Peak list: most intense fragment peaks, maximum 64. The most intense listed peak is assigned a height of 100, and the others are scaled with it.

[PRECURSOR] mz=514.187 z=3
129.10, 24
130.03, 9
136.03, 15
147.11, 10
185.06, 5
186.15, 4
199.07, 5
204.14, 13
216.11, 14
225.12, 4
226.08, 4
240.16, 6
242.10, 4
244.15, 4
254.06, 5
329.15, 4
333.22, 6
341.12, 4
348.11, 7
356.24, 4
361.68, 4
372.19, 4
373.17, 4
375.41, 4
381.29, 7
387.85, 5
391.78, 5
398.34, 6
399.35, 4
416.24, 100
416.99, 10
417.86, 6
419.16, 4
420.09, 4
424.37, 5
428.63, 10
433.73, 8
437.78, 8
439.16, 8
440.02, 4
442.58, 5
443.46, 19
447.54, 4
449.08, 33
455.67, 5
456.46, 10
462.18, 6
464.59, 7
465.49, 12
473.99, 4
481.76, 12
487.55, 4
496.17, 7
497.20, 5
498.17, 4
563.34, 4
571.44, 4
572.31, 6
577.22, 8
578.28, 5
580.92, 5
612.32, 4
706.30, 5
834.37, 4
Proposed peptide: none found
Neutral mass: 1539.539 Da

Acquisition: organism=Mus musculus. The mass spectrometer used for acquisition was Orbitrap Fusion Lumos. Fragment tolerance: 0.5 m/z.